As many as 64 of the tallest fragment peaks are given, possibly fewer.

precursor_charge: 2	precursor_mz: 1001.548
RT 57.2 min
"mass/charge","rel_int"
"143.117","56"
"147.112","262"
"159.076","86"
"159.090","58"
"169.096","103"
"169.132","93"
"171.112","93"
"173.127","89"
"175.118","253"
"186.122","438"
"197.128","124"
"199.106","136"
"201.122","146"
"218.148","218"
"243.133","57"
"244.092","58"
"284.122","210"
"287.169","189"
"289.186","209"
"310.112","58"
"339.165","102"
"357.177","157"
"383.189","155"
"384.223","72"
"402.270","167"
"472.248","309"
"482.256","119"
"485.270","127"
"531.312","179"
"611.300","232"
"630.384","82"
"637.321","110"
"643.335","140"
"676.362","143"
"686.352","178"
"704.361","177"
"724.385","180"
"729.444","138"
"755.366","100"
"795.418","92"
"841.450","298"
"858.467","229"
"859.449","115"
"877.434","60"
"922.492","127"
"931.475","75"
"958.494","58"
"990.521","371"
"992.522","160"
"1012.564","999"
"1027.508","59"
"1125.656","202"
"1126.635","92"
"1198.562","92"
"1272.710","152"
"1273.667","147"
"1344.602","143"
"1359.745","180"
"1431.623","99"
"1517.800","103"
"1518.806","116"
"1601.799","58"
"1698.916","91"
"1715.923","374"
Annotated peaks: 1012.564 is y10, 186.122 is internal GK, 1715.923 is y17, 990.521 is b10, 147.112 is y1, 611.300 is internal PADVVE, 858.467 is y17++, 218.148 is y2, 284.122 is internal PAD, 289.186 is y3, 1125.656 is y11, 287.169 is b3, 1359.745 is y13, 531.312 is y5, 402.270 is y4, 992.522 is precursor-H2O++, 357.177 is internal PTGT, 383.189 is internal PADV, 1272.710 is y12, 201.122 is y2-NH3, 643.335 is b7, 729.444 is y7, 199.106 is internal PT, 485.270 is b5, 482.256 is internal PADVV, 1518.806 is y15 isotope, 637.321 is b13++, 169.096 is internal PA, 1517.800 is y15, 171.112 is internal PT-CO, 1698.916 is y17-NH3, 159.076 is b2, 630.384 is y6, 384.223 is b4, 877.434 is b9, 243.133 is internal EL
Candidate sequences:
1. TGKPTGTSFLPADVVELAAK | very strong
Mods: none; Calculated monoisotopic mass: 2001.0783 Da; Cleavages seen: 15 of 19; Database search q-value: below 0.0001; Source protein: Uncharacterized protein (PTTT1_LOCUS13891, A0A8J9X2F1); Protein positions: 70-89; Organism: Phaeodactylum tricornutum; Residues whose order the peaks leave open: T1-G2, G6-T7, P11-D13

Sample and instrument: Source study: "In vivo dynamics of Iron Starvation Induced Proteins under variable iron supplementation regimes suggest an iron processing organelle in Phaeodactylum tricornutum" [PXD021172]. The biological material was derived from Phaeodactylum tricornutum. Sample conditions: material: cells. Enzyme: trypsin. The mass spectrometer used for acquisition was Q Exactive Plus.